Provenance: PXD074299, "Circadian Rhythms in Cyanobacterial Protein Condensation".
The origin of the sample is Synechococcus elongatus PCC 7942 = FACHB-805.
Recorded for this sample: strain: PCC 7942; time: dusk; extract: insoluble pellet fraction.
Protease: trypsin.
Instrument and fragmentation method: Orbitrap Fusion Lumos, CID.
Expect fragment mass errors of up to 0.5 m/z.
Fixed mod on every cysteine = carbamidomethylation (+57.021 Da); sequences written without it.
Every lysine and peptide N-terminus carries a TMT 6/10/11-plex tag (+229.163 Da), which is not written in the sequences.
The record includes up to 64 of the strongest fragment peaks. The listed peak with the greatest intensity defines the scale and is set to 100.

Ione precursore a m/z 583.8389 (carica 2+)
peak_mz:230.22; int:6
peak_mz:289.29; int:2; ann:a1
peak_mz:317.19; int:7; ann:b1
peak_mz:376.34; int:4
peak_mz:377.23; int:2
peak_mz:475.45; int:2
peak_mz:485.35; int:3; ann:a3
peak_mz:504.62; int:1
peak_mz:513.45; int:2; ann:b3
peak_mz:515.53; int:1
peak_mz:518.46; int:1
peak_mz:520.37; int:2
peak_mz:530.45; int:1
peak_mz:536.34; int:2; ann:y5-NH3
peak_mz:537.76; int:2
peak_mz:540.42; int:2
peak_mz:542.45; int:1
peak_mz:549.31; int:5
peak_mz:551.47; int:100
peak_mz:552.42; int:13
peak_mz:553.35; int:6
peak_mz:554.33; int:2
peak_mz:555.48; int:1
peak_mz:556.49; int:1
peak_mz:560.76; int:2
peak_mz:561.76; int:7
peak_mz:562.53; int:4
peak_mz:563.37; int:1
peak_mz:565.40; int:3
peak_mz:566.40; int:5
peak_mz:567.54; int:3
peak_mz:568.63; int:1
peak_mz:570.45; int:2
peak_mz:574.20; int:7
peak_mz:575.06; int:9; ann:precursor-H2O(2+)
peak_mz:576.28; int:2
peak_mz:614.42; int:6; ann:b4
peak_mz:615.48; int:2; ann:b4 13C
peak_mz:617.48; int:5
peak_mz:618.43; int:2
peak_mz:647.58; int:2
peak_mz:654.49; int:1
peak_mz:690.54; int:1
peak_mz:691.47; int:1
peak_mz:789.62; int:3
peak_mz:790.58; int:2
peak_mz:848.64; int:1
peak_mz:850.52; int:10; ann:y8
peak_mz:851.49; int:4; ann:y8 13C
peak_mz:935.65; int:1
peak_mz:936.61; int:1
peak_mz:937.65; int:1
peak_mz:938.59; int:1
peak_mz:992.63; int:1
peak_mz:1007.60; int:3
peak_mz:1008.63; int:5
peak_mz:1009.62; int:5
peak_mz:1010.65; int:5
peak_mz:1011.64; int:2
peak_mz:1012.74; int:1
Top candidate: SPVTPPPSR
How sure: 90%
Mods: only the fixed ones
Formula: C49[13C]4H88N13[15N]O15
Explained intensity: 17%
Backbone bonds with an ion: 3 of 8
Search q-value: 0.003
Precursor neutral mass: 1165.663 Da
Stretches of unproven order: P2-V3, P5-R9